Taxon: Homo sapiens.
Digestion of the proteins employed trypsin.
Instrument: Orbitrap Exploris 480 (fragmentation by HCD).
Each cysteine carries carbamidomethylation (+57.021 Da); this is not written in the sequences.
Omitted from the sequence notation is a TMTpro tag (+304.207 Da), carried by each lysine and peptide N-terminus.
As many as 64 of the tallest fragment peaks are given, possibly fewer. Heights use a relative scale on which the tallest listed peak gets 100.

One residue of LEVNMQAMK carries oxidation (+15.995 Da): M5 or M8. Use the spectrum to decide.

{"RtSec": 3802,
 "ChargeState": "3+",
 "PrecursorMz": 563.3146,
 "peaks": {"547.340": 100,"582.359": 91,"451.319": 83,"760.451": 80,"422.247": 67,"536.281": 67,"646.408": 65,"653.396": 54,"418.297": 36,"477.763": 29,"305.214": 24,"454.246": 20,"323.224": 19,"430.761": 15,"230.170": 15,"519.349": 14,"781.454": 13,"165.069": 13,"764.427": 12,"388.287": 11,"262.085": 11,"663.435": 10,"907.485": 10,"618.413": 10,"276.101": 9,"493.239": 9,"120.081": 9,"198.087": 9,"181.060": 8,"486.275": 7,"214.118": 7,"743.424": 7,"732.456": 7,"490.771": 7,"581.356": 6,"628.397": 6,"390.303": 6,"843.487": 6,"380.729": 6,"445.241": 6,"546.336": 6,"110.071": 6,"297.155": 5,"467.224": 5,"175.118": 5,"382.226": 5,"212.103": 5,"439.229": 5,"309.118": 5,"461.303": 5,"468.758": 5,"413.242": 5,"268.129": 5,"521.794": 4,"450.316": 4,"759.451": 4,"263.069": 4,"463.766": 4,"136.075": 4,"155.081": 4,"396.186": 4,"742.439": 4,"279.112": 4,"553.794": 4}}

Site = M5; peptide = LEVNM(ox)QAMK. It is M5, and not M8, that fits y2 at 582.359, y3 at 653.396 and y4 at 781.454.

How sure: confident, 99%
Marked peaks: 214.118 = internal-VN, 262.085 = internal-NM(ox), 276.101 = internal-M(ox)Q, 305.214 = whole tag, 390.303 = a1, 418.297 = b1, 451.319 = y1, 519.349 = a2, 547.340 = b2, 582.359 = y2, 618.413 = a3, 628.397 = b3-H2O, 646.408 = b3, 653.396 = y3, 732.456 = a4, 742.439 = b4-H2O, 743.424 = b4-NH3, 760.451 = b4, 764.427 = y4-NH3, 781.454 = y4, 843.487 = b5-CH4SO, 907.485 = b5